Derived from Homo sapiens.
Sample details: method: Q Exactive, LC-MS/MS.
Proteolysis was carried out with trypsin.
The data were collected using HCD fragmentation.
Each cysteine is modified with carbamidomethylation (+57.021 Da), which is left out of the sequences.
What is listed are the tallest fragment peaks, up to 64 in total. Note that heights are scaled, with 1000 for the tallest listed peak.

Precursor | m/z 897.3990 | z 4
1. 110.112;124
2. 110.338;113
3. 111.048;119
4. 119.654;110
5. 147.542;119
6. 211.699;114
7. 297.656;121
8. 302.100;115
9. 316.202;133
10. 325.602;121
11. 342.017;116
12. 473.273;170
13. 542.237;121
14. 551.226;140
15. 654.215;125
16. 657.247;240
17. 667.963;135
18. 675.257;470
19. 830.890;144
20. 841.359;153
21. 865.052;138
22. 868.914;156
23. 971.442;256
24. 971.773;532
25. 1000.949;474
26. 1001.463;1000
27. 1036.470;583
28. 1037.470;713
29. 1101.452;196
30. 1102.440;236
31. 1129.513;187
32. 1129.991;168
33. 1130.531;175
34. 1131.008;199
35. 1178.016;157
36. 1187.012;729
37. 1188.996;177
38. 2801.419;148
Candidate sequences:
1) SGGGTGEEPGSQGLN(deam)GEAGPEDSTRETPSQENGPTAK | tentative
2) SGGGTGEEPGSQGLNGEAGPEDSTRETPSQEN(deam)GPTAK | doubtful
These differ only in where the modification sits.
Identified fragments for the leading candidate: y(23)^2 (1187.01) | y(20)^2 (1036.47) | y(29)^3 13C (971.77) | y(19)^2 (1000.95) | b(8) (675.26) | y(29)^3 (971.44) | b(8)-H2O (657.25) | b(13) (1101.45) | y(22)^2 (1129.51) | y(5) (473.27) | y(23)-H2O^2 (1178.02) | int N(deam)GE (302.10)